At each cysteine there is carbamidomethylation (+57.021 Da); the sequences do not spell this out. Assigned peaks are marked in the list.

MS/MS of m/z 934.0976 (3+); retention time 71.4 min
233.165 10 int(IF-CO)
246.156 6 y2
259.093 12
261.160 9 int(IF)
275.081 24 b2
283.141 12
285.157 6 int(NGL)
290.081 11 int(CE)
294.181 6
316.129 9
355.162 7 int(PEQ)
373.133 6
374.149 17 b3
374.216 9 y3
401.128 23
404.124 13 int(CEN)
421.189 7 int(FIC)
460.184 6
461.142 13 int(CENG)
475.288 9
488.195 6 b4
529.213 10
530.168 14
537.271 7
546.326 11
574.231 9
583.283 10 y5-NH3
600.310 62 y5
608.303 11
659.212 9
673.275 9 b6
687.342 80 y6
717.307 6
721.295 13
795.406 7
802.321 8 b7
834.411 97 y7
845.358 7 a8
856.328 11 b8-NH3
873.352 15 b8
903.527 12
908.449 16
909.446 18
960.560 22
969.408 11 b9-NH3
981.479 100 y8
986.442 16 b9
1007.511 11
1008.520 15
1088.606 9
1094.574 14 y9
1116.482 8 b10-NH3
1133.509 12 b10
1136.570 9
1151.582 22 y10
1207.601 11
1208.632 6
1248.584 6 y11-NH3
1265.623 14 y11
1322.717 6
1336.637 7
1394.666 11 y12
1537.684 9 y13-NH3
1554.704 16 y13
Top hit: NCVNGQEAIFICENGLFFSPEQAR (confidence 0.99)
Modified residues: only the fixed ones
Formula: C121H182N34O39S2
Theoretical neutral mass: 2799.2745 Da
Backbone bonds with an ion: 19 of 23
Order not fixed by the main ion series: N1-C2, G5-Q6, P20-E21, A23-R24
Likely also present: NGTETDAYAAVGDNAFLQGPFIATVQK/3 at m/z 933.46, with 475.29 (y4), 546.33 (y5), 903.53 (y8), 1088.61 (y10)

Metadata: Digestion was done with trypsin. Fragmentation by HCD.